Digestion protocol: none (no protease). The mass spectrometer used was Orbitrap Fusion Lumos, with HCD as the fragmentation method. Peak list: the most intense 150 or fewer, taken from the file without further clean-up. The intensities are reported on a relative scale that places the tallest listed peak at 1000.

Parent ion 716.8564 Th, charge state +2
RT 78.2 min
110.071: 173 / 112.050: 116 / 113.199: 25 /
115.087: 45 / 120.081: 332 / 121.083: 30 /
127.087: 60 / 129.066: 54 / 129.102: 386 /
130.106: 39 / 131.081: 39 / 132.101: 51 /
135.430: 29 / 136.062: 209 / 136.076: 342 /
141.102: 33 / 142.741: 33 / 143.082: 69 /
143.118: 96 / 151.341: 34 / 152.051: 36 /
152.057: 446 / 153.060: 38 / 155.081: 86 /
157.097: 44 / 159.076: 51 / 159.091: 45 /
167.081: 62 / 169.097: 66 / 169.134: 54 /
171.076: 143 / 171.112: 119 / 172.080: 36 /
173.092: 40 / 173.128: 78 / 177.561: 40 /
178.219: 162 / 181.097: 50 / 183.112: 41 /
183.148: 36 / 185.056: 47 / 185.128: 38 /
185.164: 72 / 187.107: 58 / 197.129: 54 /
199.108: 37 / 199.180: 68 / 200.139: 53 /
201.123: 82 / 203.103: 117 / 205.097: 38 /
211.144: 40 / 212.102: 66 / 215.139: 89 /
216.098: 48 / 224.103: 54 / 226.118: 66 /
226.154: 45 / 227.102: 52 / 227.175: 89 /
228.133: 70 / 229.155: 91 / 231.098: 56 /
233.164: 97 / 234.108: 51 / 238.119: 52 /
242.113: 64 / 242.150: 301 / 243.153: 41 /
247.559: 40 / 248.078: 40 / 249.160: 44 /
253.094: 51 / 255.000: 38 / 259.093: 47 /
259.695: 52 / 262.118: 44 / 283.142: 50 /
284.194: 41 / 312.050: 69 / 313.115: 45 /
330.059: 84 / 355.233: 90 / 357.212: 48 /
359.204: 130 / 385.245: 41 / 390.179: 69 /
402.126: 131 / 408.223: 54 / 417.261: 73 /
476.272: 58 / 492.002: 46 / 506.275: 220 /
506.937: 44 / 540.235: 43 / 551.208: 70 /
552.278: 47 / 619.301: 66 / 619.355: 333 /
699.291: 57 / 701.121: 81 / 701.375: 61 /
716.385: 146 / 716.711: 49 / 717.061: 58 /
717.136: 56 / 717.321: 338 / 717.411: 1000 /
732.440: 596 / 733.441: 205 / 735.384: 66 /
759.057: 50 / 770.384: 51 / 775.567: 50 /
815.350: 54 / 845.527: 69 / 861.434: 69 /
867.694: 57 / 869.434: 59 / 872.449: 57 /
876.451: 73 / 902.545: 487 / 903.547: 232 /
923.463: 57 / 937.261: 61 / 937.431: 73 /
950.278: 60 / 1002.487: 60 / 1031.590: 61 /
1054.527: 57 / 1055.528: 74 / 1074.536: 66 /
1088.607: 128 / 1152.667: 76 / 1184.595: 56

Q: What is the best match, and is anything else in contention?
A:
  DDNGEGIILFRPS, firm

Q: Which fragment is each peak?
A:
imm. F: 120.08
imm. F iso1: 121.08
y2: 203.10
internal-GII: 284.19
y3: 359.20
b4: 402.13
internal-LFR: 417.26
y4: 506.28
y5: 619.36
y6: 732.44
y6 iso1: 733.44
y7: 845.53
y8: 902.55
y8 iso1: 903.55
y9: 1031.59
y10: 1088.61

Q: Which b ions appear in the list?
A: b4.